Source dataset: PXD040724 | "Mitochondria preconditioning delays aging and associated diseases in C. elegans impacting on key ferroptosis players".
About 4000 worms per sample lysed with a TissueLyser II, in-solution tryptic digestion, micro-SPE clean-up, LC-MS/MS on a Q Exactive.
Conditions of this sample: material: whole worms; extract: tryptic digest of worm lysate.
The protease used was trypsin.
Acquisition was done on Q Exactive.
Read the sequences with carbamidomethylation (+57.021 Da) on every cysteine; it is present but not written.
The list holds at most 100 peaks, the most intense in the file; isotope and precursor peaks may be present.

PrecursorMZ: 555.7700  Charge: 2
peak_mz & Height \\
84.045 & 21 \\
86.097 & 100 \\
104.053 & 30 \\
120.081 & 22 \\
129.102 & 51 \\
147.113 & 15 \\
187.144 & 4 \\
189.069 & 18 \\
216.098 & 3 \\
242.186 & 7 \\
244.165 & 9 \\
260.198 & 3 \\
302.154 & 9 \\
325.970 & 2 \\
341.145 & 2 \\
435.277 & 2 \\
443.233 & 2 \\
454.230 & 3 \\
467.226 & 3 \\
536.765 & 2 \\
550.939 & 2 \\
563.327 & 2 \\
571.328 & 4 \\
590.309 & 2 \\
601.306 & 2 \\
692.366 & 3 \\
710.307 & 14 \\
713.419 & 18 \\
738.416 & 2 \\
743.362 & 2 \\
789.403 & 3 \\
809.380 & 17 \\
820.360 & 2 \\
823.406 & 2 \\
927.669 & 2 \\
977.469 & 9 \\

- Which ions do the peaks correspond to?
  467.23  y_3
710.31  y_5
809.38  y_6
189.07  b_2
302.15  b_3
84.05  immonium E-H2O
86.10  immonium L/I
104.05  immonium M

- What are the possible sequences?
  MGIVNEYER (90%)